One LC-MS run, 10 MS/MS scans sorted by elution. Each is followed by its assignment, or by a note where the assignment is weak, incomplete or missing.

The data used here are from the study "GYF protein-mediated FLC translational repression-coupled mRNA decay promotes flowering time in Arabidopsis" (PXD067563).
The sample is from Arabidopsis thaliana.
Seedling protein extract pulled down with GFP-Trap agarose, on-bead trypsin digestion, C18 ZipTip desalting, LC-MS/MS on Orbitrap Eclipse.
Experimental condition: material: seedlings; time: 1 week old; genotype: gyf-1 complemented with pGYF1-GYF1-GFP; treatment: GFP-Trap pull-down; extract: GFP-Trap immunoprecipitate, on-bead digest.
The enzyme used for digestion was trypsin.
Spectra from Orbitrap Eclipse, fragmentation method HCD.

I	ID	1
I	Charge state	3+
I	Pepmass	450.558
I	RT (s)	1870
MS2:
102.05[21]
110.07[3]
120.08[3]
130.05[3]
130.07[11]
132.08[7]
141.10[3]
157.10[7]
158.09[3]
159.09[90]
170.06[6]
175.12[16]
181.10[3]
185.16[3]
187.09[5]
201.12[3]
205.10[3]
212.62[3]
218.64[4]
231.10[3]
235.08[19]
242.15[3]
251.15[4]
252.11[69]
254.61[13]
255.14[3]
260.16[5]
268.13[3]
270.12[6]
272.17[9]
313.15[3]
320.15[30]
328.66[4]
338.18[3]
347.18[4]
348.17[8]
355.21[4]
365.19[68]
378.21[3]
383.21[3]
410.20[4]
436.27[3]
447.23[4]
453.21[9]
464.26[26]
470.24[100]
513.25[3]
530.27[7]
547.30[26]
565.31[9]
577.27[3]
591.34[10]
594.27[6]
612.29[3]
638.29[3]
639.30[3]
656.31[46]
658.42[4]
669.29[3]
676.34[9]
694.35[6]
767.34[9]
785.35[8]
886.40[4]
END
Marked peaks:
470.24: y_4
159.09: W immonium
252.11: b_2
365.19: b_3
656.31: y_5
320.15: y_5-NH3++
464.26: b_4
547.30: b_5-H2O
102.05: E immonium
235.08: b_2-NH3
175.12: y_1
767.34: y_6-H2O
453.21: y_4-NH3
272.17: y_2
676.34: b_6-H2O
565.31: b_5
348.17: b_3-NH3
785.35: y_6
694.35: b_6
447.23: b_4-NH3
886.40: y_7
347.18: b_3-H2O
251.15: int. HI
355.21: y_3
328.66: y_5++
231.10: int. TE
158.09: y_1-NH3
436.27: a_4
110.07: H immonium
181.10: int. T[Dehydrated]P
201.12: int. VT
338.18: y_3-NH3
255.14: y_2-NH3
ID: NHIVTEWDT[Dehydrated]PR (confidence 0.85)
Order not fixed by the main ion series: N1-H2

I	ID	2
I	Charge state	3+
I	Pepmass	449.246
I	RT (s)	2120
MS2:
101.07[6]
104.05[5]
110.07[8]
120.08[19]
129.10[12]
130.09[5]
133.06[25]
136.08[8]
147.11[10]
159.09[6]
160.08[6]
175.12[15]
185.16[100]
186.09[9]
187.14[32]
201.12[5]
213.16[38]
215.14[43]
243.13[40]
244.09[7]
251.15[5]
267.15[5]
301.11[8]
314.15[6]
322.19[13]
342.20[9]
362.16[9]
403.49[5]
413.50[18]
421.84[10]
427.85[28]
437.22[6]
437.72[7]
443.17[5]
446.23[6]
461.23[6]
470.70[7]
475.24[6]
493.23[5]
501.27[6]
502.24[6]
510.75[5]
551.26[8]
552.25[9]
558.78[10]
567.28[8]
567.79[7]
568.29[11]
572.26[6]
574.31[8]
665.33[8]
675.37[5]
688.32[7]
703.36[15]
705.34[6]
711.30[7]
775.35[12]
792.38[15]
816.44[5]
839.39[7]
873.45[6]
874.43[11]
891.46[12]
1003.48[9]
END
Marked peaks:
185.16: a_2
215.14: int. LE-CO
243.13: int. LE
213.16: b_2
133.06: y_1
792.38: y_7
891.46: y_8
775.35: y_7-NH3
568.29: y_5
874.43: y_8-NH3
558.78: y_10-NH3++
1003.48: y_9-NH3
186.09: int. GQ
362.16: int. SHH
301.11: y_3-NH3
110.07: H immonium
551.26: y_5-NH3
567.28: y_10++
688.32: y_6-NH3
437.72: y_8-NH3++
244.09: y_2-NH3
502.24: y_9-NH3++
446.23: y_8++
101.07: Q immonium
437.22: y_8-H2O++
873.45: y_8-H2O
475.24: int. SHHL
705.34: y_6
461.23: int. VSHH
510.75: y_9++
251.15: int. HL
ID: LVLEVSHHLGQN (confidence 0.99)
Termini: one end was not made by the enzyme; Order not fixed by the main ion series: L1-V2, H8-Q11

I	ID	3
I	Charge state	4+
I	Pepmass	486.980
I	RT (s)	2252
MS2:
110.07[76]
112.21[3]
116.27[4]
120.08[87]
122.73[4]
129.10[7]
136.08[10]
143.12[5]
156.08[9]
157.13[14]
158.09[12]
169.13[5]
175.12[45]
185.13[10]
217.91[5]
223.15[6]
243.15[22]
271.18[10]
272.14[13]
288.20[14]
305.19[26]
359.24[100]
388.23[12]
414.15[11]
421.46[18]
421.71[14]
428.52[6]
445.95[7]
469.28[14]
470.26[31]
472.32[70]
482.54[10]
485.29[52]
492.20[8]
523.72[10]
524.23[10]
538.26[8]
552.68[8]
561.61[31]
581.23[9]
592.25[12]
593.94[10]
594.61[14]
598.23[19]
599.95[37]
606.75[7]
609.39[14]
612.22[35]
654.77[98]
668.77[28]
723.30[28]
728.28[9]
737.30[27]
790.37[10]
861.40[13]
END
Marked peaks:
359.24: y_3
120.08: F immonium
110.07: H immonium
472.32: y_4
175.12: y_1
599.95: y_17+++
612.22: b_12++
668.77: b_13++
737.30: b_14++
305.19: y_5++
157.13: int. IA-CO
609.39: y_5
288.20: y_2
158.09: y_1-NH3
185.13: int. IA
271.18: y_2-NH3
ID: FDAEQAHGANSGIHIALR with a calcium ion in place of two protons (+37.947 Da) (unlocalised) (confidence 0.40)

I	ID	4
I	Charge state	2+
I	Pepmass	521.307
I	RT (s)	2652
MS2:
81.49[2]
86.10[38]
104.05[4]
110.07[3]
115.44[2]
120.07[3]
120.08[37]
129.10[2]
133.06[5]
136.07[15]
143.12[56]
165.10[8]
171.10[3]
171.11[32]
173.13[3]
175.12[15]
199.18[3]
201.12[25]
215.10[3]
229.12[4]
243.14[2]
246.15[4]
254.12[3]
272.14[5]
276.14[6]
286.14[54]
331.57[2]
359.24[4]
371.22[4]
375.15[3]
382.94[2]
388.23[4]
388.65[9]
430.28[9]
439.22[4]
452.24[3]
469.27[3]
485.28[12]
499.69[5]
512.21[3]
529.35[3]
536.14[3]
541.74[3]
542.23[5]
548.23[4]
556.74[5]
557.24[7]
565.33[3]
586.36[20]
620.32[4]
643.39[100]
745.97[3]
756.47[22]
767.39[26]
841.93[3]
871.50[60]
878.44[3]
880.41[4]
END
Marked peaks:
643.39: y_7
871.50: y_9
143.12: a_2
286.14: b_3
86.10: L/I immonium
171.11: b_2
201.12: int. DI-CO
756.47: y_8
586.36: y_6
175.12: y_1
430.28: y_4
246.15: y_2
229.12: int. DI
359.24: y_3
529.35: y_5
215.10: int. VD
ID: AVDIGGVAIAR (confidence 0.99)
Termini: one end was not made by the enzyme; Order not fixed by the main ion series: A1-V2

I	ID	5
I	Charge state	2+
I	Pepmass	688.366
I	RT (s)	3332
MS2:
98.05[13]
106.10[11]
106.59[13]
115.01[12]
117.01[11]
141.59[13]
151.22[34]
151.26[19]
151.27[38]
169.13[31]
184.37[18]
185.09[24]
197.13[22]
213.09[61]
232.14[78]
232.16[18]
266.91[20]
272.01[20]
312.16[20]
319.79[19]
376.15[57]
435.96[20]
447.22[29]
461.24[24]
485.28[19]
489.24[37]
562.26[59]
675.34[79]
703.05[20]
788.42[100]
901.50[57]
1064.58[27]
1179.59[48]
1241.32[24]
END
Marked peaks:
788.42: y_7
675.34: y_6
232.14: y_2
213.09: int. PD
562.26: y_5
901.50: y_8
376.15: int. PDY
1179.59: y_10
169.13: a_2
1064.58: y_9
185.09: int. PD-CO
197.13: b_2
312.16: b_3
ID: VPDYLLLTNN[Deamidated]GR (confidence 0.98)
Order not fixed by the main ion series: V1-P2, T8-N10, G11-R12

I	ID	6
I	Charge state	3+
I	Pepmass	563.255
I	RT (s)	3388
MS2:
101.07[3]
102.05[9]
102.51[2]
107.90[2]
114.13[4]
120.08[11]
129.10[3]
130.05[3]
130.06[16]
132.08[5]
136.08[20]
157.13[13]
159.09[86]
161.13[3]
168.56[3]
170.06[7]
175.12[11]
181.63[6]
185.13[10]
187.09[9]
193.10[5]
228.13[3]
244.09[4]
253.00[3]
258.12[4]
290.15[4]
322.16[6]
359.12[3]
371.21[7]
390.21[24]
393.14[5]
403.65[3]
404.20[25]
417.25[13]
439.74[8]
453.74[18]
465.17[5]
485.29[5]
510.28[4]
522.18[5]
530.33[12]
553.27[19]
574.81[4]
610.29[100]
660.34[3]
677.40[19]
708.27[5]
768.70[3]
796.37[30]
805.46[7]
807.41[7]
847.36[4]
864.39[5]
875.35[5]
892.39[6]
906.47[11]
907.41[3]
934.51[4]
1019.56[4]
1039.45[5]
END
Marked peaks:
610.29: y_5
159.09: W immonium
796.37: y_6
390.21: y_3
136.08: Y immonium
553.27: y_4
157.13: a_2
175.12: y_1
185.13: b_2
102.05: E immonium
371.21: b_3
892.39: b_7
1039.45: y_8
465.17: int. WYD
875.35: b_7-NH3
393.14: int. YDN
864.39: a_7
522.18: int. YDNE
244.09: int. NE
258.12: int. AW
907.41: y_7-H2O
359.12: int. DNE
101.07: Q immonium
ID: IAWYDNEWGYSQR (confidence 0.99)
Termini: one end was not made by the enzyme; Order not fixed by the main ion series: I1-A2, Y4-D5, N6-E7, S11-Q12

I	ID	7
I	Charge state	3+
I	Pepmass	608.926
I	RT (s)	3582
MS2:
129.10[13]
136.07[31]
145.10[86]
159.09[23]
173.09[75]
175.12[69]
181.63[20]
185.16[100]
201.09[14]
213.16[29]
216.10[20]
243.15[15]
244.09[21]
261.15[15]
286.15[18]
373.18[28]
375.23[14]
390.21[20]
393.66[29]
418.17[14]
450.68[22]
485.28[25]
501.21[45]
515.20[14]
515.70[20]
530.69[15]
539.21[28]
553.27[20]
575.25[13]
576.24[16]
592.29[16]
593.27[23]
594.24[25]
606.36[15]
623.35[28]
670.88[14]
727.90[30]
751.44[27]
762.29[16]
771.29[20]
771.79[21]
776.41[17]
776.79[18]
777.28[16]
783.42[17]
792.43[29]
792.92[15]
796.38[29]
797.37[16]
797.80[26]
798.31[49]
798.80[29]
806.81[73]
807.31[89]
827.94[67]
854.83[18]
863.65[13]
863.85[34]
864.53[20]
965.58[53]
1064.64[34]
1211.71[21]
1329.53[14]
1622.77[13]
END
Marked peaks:
185.16: a_2
807.31: y_12++ iso1
806.81: y_12++
175.12: y_1
798.31: y_12-H2O++ iso1
136.07: Y immonium
796.38: y_6
213.16: b_2
373.18: y_3-NH3
797.80: y_12-H2O++
159.09: W immonium
593.27: y_5-NH3
771.79: y_11++ iso1
553.27: y_4
390.21: y_3
771.29: y_11++
286.15: y_2-NH3
854.83: y_13-NH3++
592.29: y_5-H2O
762.29: y_11-H2O++
ID: VIAWYDNEWGYSQR plus a calcium ion in place of two protons (+37.947 Da), site not determined (confidence 0.40)

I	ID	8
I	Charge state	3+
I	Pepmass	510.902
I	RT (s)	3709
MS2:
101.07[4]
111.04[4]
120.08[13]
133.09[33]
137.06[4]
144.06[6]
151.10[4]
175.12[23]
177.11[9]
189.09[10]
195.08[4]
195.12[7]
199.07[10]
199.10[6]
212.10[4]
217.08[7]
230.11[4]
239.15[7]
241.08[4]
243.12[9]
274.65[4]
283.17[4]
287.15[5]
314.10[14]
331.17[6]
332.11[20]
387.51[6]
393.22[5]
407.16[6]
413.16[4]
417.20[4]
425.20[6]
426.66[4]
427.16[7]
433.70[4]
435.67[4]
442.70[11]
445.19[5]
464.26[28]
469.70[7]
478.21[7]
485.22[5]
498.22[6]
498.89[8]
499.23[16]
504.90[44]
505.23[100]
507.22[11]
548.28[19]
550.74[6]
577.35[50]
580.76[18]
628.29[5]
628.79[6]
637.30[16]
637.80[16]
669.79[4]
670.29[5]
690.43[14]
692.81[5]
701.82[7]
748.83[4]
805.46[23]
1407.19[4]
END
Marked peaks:
505.23: prec-NH3+++
504.90: prec-H2O+++
175.12: y_1
548.28: y_4
580.76: y_9++
637.80: y_10++ iso1
637.30: y_10++
120.08: F immonium
507.22: y_8++
701.82: y_11++
425.20: y_10+++
498.22: y_8-H2O++
387.51: y_9+++
628.79: y_10-NH3++
628.29: y_10-H2O++
692.81: y_11-H2O++
274.65: y_4++
230.11: a_2
101.07: a_1
241.08: b_2-NH3
ID: QELFEQGLPFER + a calcium ion in place of two protons (+37.947 Da) (site open) (confidence 0.90)

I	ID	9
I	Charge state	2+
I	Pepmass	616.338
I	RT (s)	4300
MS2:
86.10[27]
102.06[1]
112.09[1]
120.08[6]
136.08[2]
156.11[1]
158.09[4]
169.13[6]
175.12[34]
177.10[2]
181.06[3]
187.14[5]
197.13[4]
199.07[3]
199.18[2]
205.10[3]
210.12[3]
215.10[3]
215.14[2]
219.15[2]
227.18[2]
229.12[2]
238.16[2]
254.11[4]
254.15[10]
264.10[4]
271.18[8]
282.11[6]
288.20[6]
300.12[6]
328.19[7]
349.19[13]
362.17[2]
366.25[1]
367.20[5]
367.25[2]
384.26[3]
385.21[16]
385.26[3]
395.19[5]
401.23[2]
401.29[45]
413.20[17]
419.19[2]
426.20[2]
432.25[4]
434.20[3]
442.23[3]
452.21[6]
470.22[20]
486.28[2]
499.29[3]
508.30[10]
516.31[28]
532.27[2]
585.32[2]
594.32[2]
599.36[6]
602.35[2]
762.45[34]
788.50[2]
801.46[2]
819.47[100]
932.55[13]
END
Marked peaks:
819.47: y_7
401.29: y_3
175.12: y_1
762.45: y_6
516.31: y_4
86.10: L/I immonium
470.22: b_5
413.20: b_4
385.21: a_4
932.55: y_8
508.30: y_9++
254.15: int. T[Dehydrated]LG
271.18: y_2-NH3
328.19: int. VDL
452.21: b_5-H2O
169.13: int. T[Dehydrated]L-CO
120.08: F immonium
300.12: b_3
282.11: b_3-H2O
288.20: y_2
395.19: b_4-H2O
197.13: int. T[Dehydrated]L
158.09: y_1-NH3
384.26: y_3-NH3
199.07: b_2-H2O
215.10: int. VD
205.10: int. GF
499.29: y_4-NH3
442.23: a_5
801.46: y_7-H2O
419.19: int. GFVD
177.10: int. GF-CO
229.12: int. DL
199.18: int. LL-CO
362.17: int. FVD
227.18: int. LL
102.06: a_1
112.09: R-NH3 immonium
ID: EST[Dehydrated]LGFVDLLR (confidence 0.45); alternatively ES[Dehydrated]TLGFVDLLR (confidence 0.35); alternatively E[Dehydrated]STLGFVDLLR (confidence 0.10)
Taxon: Arabidopsis thaliana

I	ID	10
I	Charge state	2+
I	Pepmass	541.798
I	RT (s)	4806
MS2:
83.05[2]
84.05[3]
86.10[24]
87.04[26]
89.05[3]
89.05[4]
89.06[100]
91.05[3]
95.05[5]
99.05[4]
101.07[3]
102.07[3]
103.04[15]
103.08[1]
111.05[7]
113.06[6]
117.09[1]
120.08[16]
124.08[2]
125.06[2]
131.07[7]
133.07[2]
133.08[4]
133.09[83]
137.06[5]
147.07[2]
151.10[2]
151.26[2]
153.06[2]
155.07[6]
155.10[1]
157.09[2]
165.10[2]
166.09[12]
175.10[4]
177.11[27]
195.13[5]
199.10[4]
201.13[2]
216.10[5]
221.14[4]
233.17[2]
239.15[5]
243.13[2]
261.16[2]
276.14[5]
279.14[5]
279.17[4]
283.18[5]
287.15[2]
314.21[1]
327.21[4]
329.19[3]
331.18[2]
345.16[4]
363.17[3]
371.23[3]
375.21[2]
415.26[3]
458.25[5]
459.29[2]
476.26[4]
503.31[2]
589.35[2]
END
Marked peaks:
86.10: L/I immonium
120.08: F immonium
166.09: y_1
458.25: b_4-H2O
276.14: b_2
345.16: b_3-H2O
476.26: b_4
279.17: y_2
101.07: Q immonium
363.17: b_3
84.05: Q-NH3 immonium
261.16: y_2-H2O
589.35: b_5
ID: FQSIISQLF (confidence 0.85)
Termini: one end was not made by the enzyme; Order not fixed by the main ion series: F1-Q2, S6-Q7